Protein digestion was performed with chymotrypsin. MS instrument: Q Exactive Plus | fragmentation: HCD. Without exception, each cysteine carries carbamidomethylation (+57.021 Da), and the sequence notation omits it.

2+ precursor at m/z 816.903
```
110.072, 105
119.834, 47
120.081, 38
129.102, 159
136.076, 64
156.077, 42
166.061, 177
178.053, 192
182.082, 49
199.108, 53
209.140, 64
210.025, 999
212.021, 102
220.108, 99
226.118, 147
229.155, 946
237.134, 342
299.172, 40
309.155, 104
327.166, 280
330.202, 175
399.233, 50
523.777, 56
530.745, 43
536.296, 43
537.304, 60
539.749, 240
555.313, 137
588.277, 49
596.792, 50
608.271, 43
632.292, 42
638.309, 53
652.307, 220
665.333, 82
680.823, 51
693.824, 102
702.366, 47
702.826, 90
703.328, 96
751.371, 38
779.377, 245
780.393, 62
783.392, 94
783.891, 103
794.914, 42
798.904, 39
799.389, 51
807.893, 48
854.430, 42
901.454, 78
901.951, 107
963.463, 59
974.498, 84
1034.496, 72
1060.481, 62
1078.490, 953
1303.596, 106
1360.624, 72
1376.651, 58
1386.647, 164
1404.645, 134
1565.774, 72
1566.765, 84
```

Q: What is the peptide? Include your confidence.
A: RLEHENPSDPQTPL - 99%

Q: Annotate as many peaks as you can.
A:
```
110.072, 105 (imm(H))
119.834, 47 (?)
120.081, 38 (?)
129.102, 159 (?)
136.076, 64 (?)
156.077, 42 (?)
166.061, 177 (?)
178.053, 192 (?)
182.082, 49 (?)
199.108, 53 (int(TP))
209.140, 64 (?)
210.025, 999 (?)
212.021, 102 (?)
220.108, 99 (?)
226.118, 147 (int(PQ))
229.155, 946 (y2)
237.134, 342 (?)
299.172, 40 (?)
309.155, 104 (int(PQT-H2O))
327.166, 280 (int(PQT))
330.202, 175 (y3)
399.233, 50 (b3)
523.777, 56 (?)
530.745, 43 (b9-H2O^2)
536.296, 43 (b4)
537.304, 60 (y5-H2O)
539.749, 240 (b9^2)
555.313, 137 (y5)
588.277, 49 (b10^2)
596.792, 50 (?)
608.271, 43 (?)
632.292, 42 (?)
638.309, 53 (?)
652.307, 220 (b11^2)
665.333, 82 (b5)
680.823, 51 (?)
693.824, 102 (b12-H2O^2)
702.366, 47 (?)
702.826, 90 (b12^2)
703.328, 96 (b12^2+i)
751.371, 38 (?)
779.377, 245 (b6)
780.393, 62 (?)
783.392, 94 (?)
783.891, 103 (?)
794.914, 42 (?)
798.904, 39 (?)
799.389, 51 (?)
807.893, 48 (prec-H2O^2)
854.430, 42 (y8)
901.454, 78 (?)
901.951, 107 (?)
963.463, 59 (b8)
974.498, 84 (?)
1034.496, 72 (?)
1060.481, 62 (b9-H2O)
1078.490, 953 (b9)
1303.596, 106 (b11)
1360.624, 72 (?)
1376.651, 58 (a12)
1386.647, 164 (b12-H2O)
1404.645, 134 (b12)
1565.774, 72 (?)
1566.765, 84 (?)
```